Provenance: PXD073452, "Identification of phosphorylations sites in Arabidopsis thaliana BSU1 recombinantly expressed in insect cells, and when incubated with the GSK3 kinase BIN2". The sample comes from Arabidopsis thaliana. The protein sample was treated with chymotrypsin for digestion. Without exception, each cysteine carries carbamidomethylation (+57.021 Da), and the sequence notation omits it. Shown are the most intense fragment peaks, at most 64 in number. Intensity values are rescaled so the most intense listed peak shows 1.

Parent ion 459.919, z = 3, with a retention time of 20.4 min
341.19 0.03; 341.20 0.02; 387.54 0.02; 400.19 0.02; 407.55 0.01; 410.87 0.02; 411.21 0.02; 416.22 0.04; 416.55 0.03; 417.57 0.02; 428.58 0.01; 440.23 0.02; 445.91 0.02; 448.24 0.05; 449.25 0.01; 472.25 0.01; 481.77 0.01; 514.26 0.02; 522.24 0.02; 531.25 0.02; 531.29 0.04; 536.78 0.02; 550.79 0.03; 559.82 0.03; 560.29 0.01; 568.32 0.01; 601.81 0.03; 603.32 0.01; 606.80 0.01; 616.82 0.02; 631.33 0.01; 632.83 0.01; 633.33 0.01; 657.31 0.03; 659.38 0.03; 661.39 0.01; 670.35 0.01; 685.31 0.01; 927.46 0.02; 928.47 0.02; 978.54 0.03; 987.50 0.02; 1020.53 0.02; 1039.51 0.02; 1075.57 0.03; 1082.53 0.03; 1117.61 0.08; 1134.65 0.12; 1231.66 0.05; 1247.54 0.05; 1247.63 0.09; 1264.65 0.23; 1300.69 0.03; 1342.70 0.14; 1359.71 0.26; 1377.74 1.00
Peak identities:
531.29	y4
659.38	y5 +K
978.54	y7 +RY
1134.65	y8 +R
514.26	y4-NH3
1231.66	y9-H2O
616.82	y9-NH3²⁺
Likeliest peptide: QDRRYKNREL
Est. probability: 90%
Modified residues: none
Share of listed intensity explained: 11%
Bonds covered: 4 of 9
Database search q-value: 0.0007
Precursor neutral mass: 1376.735 Da
Stretches of unproven order: Q1-D2, R4-Y5, N7-L10